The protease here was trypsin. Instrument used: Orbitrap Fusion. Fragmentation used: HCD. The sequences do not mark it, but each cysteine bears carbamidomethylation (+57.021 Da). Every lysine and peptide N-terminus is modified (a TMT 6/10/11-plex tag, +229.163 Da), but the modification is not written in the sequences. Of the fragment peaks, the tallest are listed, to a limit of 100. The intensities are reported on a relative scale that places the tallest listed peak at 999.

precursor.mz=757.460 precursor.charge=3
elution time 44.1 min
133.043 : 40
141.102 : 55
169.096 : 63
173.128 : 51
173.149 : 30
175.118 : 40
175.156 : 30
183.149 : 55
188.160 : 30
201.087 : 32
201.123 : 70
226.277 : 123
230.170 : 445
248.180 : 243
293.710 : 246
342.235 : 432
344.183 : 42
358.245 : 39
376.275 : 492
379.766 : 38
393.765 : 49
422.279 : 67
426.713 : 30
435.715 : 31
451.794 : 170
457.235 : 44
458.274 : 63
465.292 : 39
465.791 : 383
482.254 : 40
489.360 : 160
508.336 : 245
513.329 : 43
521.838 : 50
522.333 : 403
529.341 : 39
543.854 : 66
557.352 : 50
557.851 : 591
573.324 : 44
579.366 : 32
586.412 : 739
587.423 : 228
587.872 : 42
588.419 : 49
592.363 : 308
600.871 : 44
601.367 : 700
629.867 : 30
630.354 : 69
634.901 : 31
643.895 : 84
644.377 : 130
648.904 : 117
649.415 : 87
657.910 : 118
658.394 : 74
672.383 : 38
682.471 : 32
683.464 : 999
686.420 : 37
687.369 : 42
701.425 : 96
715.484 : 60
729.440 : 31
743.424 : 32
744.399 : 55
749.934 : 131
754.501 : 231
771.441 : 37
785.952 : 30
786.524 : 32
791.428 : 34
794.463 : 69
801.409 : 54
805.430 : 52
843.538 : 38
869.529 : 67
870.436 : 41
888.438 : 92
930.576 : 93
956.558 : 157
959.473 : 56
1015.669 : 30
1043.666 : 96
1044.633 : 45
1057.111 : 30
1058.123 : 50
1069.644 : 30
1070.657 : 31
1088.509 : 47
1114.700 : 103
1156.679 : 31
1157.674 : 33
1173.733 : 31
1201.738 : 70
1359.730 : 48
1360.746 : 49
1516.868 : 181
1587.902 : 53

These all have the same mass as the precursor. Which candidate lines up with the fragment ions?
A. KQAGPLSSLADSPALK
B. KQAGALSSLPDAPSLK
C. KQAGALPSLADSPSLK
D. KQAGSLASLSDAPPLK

Answer: D, KQAGSLASLSDAPPLK. b and y ions matched: 9 for A, 17 for B, 9 for C and 31 for D.

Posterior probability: 99%
Peak labels: 141.10 int AP-CO; 169.10 int AP; 173.13 int SL-CO; 201.12 int SL; 230.17 intact tag; 293.71 y3++; 342.24 y4++; 358.25 b2++; 376.28 y1; 393.77 b3++; 422.28 b4++; 465.79 b5++; 489.36 y2; 513.33 b6-H2O++; 522.33 b6++; 557.85 b7++; 586.41 y3; 587.42 b1; 592.36 b8-H2O++; 601.37 b8++; 648.90 b9-H2O++; 657.91 b9++; 683.46 y4; 701.43 b10++; 715.48 b2; 749.93 b11-H2O++; 754.50 y5; 785.95 b12-NH3++; 786.52 b3; 794.46 b12++; 843.54 b4; 869.53 y6; 930.58 b5; 956.56 y7; 1015.67 a6; 1043.67 b6; 1069.64 y8; 1070.66 y8 iso1; 1114.70 b7; 1156.68 y9; 1157.67 y9 iso1; 1173.73 a8; 1201.74 b8; 1516.87 b11; 1587.90 b12